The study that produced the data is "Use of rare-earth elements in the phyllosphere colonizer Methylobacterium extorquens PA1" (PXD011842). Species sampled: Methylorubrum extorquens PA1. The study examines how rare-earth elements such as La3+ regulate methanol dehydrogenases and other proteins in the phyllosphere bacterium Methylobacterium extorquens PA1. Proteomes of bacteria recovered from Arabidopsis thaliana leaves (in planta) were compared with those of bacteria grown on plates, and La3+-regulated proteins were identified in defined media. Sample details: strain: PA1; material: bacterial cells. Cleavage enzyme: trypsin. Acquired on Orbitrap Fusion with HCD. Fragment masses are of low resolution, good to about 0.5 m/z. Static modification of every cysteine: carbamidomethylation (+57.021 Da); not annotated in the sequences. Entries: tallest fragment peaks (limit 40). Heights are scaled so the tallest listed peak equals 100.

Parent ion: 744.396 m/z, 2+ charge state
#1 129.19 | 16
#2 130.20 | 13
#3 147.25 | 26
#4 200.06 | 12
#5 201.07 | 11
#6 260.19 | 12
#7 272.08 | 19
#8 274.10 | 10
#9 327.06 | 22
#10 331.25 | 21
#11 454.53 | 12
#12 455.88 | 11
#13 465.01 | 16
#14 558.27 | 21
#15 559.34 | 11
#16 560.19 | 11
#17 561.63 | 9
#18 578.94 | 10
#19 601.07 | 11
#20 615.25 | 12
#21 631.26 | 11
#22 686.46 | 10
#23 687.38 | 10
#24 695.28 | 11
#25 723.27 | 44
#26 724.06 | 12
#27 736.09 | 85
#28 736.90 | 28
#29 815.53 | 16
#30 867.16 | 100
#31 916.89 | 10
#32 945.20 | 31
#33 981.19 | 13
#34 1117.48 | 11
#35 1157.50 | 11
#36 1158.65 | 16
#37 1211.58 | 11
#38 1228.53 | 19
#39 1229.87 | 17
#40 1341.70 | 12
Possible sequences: {"[Carbamyl]-RATSVQEINDAIK": "60%", "other": "40%"}
Observed mass: 1486.777 Da
Peak identities: 129.19 = y1-H2O | 147.25 = y1 | 200.06 = b1 | 260.19 = y2 | 331.25 = y3 | 558.27 = b5 | 686.46 = b6 | 815.53 = b7 | 1157.50 = b10 | 1211.58 = b11-NH3 | 1228.53 = b11 | 1341.70 = b12